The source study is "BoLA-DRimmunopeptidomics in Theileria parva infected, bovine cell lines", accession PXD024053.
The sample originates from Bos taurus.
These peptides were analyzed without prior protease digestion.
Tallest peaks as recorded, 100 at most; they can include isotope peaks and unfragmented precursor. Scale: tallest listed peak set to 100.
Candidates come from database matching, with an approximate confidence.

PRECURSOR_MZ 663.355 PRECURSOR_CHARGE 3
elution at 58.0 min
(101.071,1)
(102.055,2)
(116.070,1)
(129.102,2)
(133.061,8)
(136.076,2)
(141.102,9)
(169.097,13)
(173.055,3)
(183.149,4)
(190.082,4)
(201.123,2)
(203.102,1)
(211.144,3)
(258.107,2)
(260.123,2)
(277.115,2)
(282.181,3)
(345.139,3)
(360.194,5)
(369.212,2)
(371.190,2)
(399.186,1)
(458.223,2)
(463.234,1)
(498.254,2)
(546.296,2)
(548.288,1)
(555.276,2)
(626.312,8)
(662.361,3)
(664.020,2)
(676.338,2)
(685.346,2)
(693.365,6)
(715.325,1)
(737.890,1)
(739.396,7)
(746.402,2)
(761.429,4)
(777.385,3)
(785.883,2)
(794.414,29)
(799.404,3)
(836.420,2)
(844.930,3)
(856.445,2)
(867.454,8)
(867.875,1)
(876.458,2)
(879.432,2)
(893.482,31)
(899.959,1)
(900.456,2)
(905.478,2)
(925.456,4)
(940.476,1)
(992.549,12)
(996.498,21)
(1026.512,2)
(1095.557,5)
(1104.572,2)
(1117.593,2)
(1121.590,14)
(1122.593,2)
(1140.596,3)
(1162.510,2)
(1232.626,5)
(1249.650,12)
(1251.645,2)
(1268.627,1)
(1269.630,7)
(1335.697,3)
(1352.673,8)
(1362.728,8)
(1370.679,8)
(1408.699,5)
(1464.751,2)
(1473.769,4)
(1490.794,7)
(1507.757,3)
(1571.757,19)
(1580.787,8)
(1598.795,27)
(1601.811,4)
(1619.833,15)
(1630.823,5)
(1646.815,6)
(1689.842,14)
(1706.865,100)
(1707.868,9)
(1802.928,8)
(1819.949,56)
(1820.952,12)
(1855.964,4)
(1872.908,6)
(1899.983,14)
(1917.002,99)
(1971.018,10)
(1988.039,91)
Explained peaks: 101.07 [Imm-Q], 102.06 [Imm-E], 133.06 [y1], 141.10 [a2], 169.10 [b2], 183.15 [int. PI-CO], 201.12 [int. IS], 211.14 [int. PI], 258.11 [int. EQ], 282.18 [b3], 345.14 [int. SEQ], 369.21 [b4], 371.19 [int. EQI], 458.22 [int. ISEQ], 498.25 [b5], 546.30 [y4], 555.28 [int. PISEQ], 626.31 [b6], 676.34 [y5-NH3], 693.37 [y5], 739.40 [b7], 777.39 [y6-NH3], 794.41 [y6], 844.93 [y14-H2O²⁺], 867.45 [b8], 876.46 [y7-NH3], 893.48 [y7], 992.55 [y8], 996.50 [b9], 1095.56 [b10], 1104.57 [y9-NH3], 1121.59 [y9], 1122.59 [y9 13C], 1232.63 [y10-NH3], 1249.65 [y10], 1362.73 [y11], 1473.77 [y12-NH3], 1490.79 [y12], 1601.81 [y13-H2O], 1619.83 [y13], 1689.84 [y14-NH3], 1706.87 [y14], 1707.87 [y14 13C], 1802.93 [y15-NH3], 1819.95 [y15], 1820.95 [y15 13C], 1899.98 [y16-NH3], 1917.00 [y16], 1988.04 [p]
Best match: APISEQIQEVVTFREKN
Certainty: 0.99
Modified residues: none
Matched intensity: 77%
Bond coverage: 14 of 16
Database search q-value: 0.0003